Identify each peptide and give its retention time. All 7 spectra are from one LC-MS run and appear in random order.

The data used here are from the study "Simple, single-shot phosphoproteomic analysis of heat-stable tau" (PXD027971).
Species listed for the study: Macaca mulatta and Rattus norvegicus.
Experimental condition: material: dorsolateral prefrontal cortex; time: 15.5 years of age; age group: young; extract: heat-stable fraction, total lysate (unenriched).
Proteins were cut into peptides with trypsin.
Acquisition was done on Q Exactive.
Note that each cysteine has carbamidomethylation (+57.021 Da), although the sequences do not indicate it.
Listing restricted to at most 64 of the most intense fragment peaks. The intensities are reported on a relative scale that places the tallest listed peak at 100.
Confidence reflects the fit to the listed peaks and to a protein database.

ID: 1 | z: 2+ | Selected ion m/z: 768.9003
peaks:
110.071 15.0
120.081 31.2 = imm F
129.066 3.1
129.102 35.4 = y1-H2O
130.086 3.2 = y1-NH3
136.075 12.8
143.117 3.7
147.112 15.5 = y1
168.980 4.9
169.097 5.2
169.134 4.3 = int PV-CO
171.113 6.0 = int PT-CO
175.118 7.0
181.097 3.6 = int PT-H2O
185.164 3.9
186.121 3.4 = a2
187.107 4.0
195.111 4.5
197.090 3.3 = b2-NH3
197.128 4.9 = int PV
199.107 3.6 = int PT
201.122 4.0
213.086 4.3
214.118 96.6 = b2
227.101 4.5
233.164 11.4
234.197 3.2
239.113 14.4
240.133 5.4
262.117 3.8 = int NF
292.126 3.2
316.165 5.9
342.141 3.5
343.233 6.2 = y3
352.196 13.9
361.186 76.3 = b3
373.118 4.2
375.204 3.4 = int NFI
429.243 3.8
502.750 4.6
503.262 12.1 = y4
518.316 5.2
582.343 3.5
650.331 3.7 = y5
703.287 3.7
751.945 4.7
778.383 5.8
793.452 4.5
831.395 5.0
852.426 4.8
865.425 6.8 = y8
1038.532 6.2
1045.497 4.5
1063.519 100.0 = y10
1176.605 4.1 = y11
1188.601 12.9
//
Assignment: VNFIPTGSAFCPVK (prob. 0.99)
Elution time: 124.2 minutes

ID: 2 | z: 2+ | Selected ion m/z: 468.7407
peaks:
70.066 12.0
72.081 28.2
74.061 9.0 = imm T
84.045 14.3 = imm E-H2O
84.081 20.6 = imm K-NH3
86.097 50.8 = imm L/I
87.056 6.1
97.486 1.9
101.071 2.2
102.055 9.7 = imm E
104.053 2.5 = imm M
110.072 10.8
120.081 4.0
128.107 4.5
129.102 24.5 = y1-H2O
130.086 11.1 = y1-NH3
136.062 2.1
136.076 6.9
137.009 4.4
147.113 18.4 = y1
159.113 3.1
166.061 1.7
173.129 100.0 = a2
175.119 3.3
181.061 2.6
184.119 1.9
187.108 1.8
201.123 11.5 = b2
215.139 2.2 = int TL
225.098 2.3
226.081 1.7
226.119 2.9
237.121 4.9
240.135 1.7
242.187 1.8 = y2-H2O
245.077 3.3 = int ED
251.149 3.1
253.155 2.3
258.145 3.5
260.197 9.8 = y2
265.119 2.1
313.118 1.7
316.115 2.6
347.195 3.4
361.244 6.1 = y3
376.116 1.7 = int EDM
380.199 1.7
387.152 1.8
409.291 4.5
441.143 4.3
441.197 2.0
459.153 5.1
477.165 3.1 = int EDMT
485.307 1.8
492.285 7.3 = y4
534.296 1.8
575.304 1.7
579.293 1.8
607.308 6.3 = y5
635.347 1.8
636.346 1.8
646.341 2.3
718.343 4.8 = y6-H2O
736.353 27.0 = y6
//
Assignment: SIEDMTLK (prob. 0.99)
Elution time: 77.4 minutes

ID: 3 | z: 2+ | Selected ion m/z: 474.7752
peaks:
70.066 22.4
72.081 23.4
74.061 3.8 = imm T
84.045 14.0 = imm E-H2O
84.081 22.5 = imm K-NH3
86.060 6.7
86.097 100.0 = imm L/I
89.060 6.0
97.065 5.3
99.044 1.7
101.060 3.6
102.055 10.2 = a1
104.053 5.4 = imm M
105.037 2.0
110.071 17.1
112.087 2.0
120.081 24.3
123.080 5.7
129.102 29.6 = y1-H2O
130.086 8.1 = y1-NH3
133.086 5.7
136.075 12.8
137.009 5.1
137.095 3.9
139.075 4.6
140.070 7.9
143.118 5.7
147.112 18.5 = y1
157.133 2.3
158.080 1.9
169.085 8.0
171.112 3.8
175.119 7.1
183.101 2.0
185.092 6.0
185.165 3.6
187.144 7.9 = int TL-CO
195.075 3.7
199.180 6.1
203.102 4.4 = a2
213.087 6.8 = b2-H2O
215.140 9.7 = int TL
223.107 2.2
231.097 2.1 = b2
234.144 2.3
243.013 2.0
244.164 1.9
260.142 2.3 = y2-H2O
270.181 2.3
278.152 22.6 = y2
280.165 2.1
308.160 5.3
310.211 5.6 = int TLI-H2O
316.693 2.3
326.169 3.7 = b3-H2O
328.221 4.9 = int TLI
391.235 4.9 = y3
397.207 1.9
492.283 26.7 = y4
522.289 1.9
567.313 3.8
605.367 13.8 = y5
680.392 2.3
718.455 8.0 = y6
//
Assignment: ETLITIMK (prob. 0.99)
Looks chimeric with: GLVLGIYSK/2 at m/z 475.29, with b2 171.112, y2 234.144, b3 270.181, y3 397.207, y5 567.313, y6 680.392
Elution time: 103.9 minutes

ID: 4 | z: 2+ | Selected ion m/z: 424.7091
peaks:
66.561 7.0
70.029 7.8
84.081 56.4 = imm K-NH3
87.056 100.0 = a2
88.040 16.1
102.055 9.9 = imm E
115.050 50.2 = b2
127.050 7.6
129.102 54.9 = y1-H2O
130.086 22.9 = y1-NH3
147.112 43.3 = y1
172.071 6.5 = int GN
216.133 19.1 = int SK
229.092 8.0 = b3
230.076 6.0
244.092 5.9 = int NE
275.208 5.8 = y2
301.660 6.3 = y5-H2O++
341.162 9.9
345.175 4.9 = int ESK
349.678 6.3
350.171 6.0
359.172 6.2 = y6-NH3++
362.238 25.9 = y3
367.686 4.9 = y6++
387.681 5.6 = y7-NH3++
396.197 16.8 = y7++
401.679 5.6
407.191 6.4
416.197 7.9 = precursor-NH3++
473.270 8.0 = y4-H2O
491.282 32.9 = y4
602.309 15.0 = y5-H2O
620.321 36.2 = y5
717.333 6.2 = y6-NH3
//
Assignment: GGNEESKK (prob. 0.99)
Elution time: 12.6 minutes

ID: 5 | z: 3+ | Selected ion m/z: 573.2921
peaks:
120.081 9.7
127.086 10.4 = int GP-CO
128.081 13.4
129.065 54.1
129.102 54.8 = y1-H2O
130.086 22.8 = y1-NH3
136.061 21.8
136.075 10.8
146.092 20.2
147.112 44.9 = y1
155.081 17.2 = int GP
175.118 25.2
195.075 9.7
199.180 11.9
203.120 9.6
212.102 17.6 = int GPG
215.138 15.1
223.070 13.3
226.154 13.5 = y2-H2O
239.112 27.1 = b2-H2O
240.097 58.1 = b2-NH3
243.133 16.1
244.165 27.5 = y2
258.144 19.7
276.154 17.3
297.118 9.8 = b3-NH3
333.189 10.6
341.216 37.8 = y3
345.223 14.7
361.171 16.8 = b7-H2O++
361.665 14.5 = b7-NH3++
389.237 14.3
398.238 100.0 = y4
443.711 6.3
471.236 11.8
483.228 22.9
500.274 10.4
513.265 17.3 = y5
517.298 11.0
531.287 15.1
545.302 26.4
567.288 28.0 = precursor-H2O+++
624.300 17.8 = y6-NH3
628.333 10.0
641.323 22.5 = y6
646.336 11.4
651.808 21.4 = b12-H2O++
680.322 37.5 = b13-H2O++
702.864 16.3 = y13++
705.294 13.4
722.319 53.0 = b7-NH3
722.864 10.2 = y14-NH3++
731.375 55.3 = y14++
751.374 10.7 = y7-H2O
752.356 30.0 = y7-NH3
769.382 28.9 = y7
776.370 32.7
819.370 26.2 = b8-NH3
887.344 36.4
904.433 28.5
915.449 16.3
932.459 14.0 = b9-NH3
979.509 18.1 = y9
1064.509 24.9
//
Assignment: QQGPGRDPLQQDGPPK (prob. 0.99)
Elution time: 61.9 minutes

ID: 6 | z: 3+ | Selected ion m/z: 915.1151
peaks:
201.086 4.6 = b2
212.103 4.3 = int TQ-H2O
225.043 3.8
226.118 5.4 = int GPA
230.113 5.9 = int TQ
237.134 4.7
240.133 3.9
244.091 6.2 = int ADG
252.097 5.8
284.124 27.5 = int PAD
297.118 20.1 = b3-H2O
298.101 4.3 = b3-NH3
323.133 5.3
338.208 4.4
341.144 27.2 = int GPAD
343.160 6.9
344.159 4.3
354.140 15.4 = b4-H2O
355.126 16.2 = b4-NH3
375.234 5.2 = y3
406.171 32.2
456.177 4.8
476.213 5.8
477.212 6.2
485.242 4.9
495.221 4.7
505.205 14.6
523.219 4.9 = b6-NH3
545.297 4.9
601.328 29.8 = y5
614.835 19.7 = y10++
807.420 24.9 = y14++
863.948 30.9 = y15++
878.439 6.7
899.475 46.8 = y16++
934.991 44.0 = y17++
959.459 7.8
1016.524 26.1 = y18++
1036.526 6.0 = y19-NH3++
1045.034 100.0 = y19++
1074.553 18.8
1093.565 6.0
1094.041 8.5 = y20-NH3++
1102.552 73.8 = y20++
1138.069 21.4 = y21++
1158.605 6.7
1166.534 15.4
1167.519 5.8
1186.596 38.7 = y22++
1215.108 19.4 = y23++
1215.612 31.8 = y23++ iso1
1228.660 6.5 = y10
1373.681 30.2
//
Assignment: EANGPADGYAAIAQADRLTQEPESIR (prob. 0.99)
Elution time: 128.4 minutes

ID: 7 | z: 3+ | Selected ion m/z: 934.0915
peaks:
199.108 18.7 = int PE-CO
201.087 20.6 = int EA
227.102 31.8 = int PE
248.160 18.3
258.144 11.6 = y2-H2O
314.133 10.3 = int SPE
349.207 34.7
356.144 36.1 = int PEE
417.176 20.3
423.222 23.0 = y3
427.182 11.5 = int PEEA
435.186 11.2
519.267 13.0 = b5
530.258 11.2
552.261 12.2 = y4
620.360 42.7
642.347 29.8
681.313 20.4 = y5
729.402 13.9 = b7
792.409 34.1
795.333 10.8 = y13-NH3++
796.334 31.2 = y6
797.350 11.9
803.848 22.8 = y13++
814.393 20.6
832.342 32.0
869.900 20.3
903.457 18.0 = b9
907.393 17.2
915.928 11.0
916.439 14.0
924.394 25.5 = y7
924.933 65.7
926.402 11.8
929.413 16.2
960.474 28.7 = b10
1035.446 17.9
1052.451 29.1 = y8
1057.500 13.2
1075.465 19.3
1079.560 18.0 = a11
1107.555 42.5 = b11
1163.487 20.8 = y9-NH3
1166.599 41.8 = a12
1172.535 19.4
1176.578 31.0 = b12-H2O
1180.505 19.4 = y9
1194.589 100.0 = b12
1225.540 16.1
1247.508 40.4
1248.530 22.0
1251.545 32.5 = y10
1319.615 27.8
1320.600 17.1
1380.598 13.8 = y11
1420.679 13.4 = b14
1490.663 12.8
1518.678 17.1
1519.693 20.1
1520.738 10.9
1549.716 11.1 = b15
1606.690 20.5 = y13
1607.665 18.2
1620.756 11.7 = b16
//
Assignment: GFGTRPLSSGFSPEEAQQQDEEFEK (prob. 0.99)
Elution time: 112.6 minutes